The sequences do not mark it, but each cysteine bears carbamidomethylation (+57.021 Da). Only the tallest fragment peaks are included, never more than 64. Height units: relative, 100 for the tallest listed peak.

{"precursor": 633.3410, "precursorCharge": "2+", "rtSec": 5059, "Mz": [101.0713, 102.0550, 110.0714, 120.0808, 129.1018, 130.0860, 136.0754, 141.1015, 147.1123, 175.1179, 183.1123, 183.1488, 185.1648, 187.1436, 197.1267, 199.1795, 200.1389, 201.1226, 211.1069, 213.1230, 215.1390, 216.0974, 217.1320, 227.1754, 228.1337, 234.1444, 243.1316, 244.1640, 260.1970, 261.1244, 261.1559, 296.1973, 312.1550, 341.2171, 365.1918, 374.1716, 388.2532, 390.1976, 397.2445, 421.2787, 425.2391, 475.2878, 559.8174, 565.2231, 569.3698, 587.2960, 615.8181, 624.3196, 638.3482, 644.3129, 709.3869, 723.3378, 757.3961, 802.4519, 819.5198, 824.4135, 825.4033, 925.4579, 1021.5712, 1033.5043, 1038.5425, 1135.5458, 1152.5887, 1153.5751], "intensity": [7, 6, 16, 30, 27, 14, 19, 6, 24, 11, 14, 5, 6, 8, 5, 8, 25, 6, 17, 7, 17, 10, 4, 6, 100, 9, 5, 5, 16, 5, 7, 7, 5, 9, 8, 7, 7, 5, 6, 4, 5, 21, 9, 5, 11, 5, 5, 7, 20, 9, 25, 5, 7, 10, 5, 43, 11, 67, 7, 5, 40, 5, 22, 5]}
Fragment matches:
mz,ion
147.11,y1 +K
260.20,y2 +I
388.25,y3 +Q
475.29,y4 +S
638.35,y5 +Y
709.39,y6 +A
824.41,y7 +D
925.46,y8 +T
1038.54,y9 +L
1152.59,y10 +N
228.13,b2 +IN
341.22,b3 +L
129.10,y1-H2O
130.09,y1-NH3
211.11,b2-NH3
425.24,b4-NH3
200.14,a2
187.14,internal LT-CO
197.13,internal LT-H2O
215.14,internal LT
216.10,internal SQ
101.07,immonium Q
136.08,immonium Y
Proposed sequence: INLTDAYSQIK [99%]
PTMs: none
Calculated mass: 1264.6663 Da
Share of listed intensity explained: 64%
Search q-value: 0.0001
Observed mass: 1264.667 Da

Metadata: Protease: trypsin. Ions fragmented via HCD.